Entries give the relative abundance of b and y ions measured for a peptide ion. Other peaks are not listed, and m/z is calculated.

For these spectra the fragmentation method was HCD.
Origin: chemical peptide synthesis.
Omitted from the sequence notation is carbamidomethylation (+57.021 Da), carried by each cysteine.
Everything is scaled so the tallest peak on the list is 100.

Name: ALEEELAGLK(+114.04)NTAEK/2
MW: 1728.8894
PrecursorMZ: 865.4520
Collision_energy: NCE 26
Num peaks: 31
147.113 7 y(1)
185.128 13 b(2)
276.155 6 y(2)
314.171 10 b(3)
347.193 6 y(3)
443.214 12 b(4)
448.240 7 y(4)
562.283 20 y(5)
572.256 30 b(5)
579.828 2 y(10)^2
644.349 3 y(11)^2
685.340 24 b(6)
708.870 11 y(12)^2
756.377 25 b(7)
773.391 21 y(13)^2
804.421 32 y(6)
813.399 13 b(8)
829.933 4 y(14)^2
917.505 15 y(7)
926.483 11 b(9)
974.527 100 y(8)
1045.564 71 y(9)
1158.648 30 y(10)
1168.621 6 b(10)
1282.664 2 b(11)
1287.690 14 y(11)
1383.711 1 b(12)
1416.733 8 y(12)
1454.749 2 b(13)
1545.776 3 y(13)
1583.791 2 b(14)

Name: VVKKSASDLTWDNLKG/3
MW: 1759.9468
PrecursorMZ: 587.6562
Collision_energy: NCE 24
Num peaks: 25
199.144 48 b(2)
204.134 25 y(2)
317.218 5 y(3)
366.687 22 y(6)^2
408.235 45 b(8)^2
417.211 32 y(7)^2
431.261 12 y(4)
464.777 40 b(9)^2
473.753 8 y(8)^2
515.301 52 b(10)^2
546.288 48 y(5)
608.340 10 b(11)^2
665.854 18 b(12)^2
700.435 2 b(7)
717.865 8 y(13)^2
722.875 18 b(13)^2
732.367 100 y(6)
779.417 32 b(14)^2
781.912 52 y(14)^2
815.462 12 b(8)
831.446 38 y(15)^2
833.415 67 y(7)
928.546 18 b(9)
946.499 10 y(8)
1029.594 15 b(10)

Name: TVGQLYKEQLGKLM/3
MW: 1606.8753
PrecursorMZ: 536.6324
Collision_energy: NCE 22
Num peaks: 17
150.058 1 y(1)
201.123 22 b(2)
258.145 2 b(3)
263.142 1 y(2)
386.203 2 b(4)
448.259 3 y(4)
473.773 2 y(8)^2
499.287 2 b(5)
524.277 2 b(9)^2
555.305 8 y(9)^2
561.343 2 y(5)
580.819 1 b(10)^2
611.847 11 y(10)^2
675.876 4 y(11)^2
704.387 100 y(12)^2
729.919 1 b(13)^2
753.921 2 y(13)^2

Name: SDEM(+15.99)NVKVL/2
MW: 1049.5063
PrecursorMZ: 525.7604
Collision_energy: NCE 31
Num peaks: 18
132.102 94 y(1)
203.066 68 b(2)
231.170 63 y(2)
332.109 22 b(3)
359.265 76 y(3)
410.679 6 b(7)^2
424.731 15 y(7)^2
458.334 8 y(4)
460.213 11 b(8)^2
479.144 16 b(4)
572.377 25 y(5)
593.187 22 b(5)
692.256 100 b(6)
719.412 38 y(6)
820.351 19 b(7)
848.455 25 y(7)
919.419 59 b(8)
963.482 7 y(8)

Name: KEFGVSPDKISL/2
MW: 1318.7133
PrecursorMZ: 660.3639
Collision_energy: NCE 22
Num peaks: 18
219.134 17 y(2)
258.145 4 b(2)
332.218 4 y(3)
405.213 6 b(3)
460.313 9 y(4)
494.759 4 b(9)^2
551.301 100 b(10)^2
561.303 31 b(5)
594.817 59 b(11)^2
648.335 17 b(6)
672.393 13 y(6)
759.425 26 y(7)
860.415 12 b(8)
915.515 7 y(9)
988.510 21 b(9)
1062.583 19 y(10)
1101.594 15 b(10)
1191.626 14 y(11)

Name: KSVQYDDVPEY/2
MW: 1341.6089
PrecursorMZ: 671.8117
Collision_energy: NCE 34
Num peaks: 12
182.081 36 y(1)
216.134 2 b(2)
311.124 12 y(2)
315.203 6 b(3)
408.177 100 y(3)
443.261 8 b(4)
606.325 7 b(5)
622.272 1 y(5)
721.352 13 b(6)
836.378 46 b(7)
935.447 46 b(8)
1161.542 4 b(10)

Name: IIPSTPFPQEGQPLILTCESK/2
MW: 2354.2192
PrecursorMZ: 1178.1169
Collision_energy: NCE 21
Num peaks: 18
227.175 1 b(2)
512.308 4 b(5)
523.218 3 y(4)
624.266 4 y(5)
737.350 6 y(6)
756.429 4 b(7)
800.406 3 y(14)^2
850.434 1 y(7)
922.467 12 y(16)^2
972.990 4 y(17)^2
1060.571 6 y(9)
1065.033 100 y(19)^2
1121.575 1 y(20)^2
1245.651 3 y(11)
1295.663 3 b(12)
1599.805 5 y(14)
1618.884 1 b(15)
1843.926 5 y(16)

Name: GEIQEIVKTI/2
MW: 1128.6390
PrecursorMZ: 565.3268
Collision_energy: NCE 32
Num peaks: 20
132.102 23 y(1)
187.071 73 b(2)
233.150 56 y(2)
287.202 1 y(5)^2
300.155 32 b(3)
361.245 100 y(3)
415.753 7 y(7)^2
428.214 9 b(4)
460.313 37 y(4)
472.295 6 y(8)^2
499.779 1 b(9)^2
557.257 28 b(5)
573.397 27 y(5)
670.341 18 b(6)
702.440 50 y(6)
769.409 14 b(7)
830.498 30 y(7)
897.504 2 b(8)
943.582 12 y(8)
998.552 14 b(9)

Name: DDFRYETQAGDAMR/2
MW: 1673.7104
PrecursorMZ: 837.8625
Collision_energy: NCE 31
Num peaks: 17
175.119 9 y(1)
231.061 2 b(2)
377.197 23 y(3)
534.231 3 b(4)
549.245 1 y(5)
620.282 3 y(6)
649.301 1 y(11)^2
722.836 100 y(12)^2
748.341 2 y(7)
780.349 14 y(13)^2
826.337 2 b(6)
849.388 7 y(8)
978.431 3 y(9)
1055.443 2 b(8)
1141.494 6 y(10)
1298.528 11 b(11)
1500.606 2 b(13)

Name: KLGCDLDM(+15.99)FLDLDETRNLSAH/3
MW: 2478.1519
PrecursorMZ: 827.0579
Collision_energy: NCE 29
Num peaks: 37
156.077 100 y(1)
227.114 13 y(2)
242.186 5 b(2)
314.146 7 y(3)
399.714 4 y(7)^2
427.230 2 y(4)
459.238 3 b(4)
464.236 6 y(8)^2
475.210 2 b(8)^2
521.749 2 y(9)^2
541.273 2 y(5)
548.744 3 b(9)^2
574.265 8 b(5)
578.291 12 y(10)^2
635.805 2 y(11)^2
662.799 5 b(11)^2
687.349 8 b(6)
692.347 3 y(12)^2
765.881 2 y(13)^2
798.422 5 y(7)
802.376 9 b(7)
839.399 6 y(14)^2
896.912 3 y(15)^2
927.464 4 y(8)
949.412 5 b(8)
953.454 5 y(16)^2
1026.972 3 b(17)^2
1042.491 8 y(9)
1083.514 4 b(18)^2
1096.480 4 b(9)
1119.494 10 y(19)^2
1127.030 5 b(19)^2
1155.575 4 y(10)
1162.548 17 b(20)^2
1176.036 5 y(20)^2
1270.602 5 y(11)
1324.591 3 b(11)

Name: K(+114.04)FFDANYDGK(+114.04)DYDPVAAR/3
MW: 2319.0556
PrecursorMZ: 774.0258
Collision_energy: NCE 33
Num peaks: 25
175.119 8 y(1)
246.156 5 y(2)
257.161 2 y(5)^2
317.193 10 y(3)
390.214 7 b(2)
416.262 3 y(4)
513.314 100 y(5)
537.282 7 b(3)
574.788 2 y(9)^2
603.299 2 y(10)^2
628.341 16 y(6)
652.309 4 b(4)
723.346 5 b(5)
742.344 1 y(12)^2
791.405 18 y(7)
837.389 5 b(6)
906.432 32 y(8)
965.932 1 y(16)^2
1000.452 2 b(7)
1115.479 2 b(8)
1148.569 2 y(9)
1172.501 2 b(9)
1205.591 7 y(10)
1320.618 6 y(11)
1483.681 1 y(12)

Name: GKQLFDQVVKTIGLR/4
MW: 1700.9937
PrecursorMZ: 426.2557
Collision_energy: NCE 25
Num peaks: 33
173.116 2 y(3)^2
175.119 5 y(1)
186.124 15 b(2)
229.658 2 y(4)^2
287.671 6 b(5)^2
288.203 4 y(2)
295.868 4 y(8)^3
314.182 10 b(3)
338.554 5 y(9)^3
344.229 27 y(6)^2
345.184 9 b(6)^2
345.224 51 y(3)
376.896 5 y(10)^3
393.763 71 y(7)^2
425.919 16 y(11)^3
427.266 43 b(4)
443.298 87 y(8)^2
458.309 12 y(4)
458.748 2 b(8)^2
463.614 2 y(12)^3
507.327 45 y(9)^2
559.356 40 y(5)
564.840 100 y(10)^2
572.330 1 b(10)^2
574.335 15 b(5)
622.854 10 b(11)^2
638.375 12 y(11)^2
687.451 15 y(6)
689.362 10 b(6)
786.520 7 y(7)
817.420 8 b(7)
885.588 2 y(8)
1015.557 1 b(9)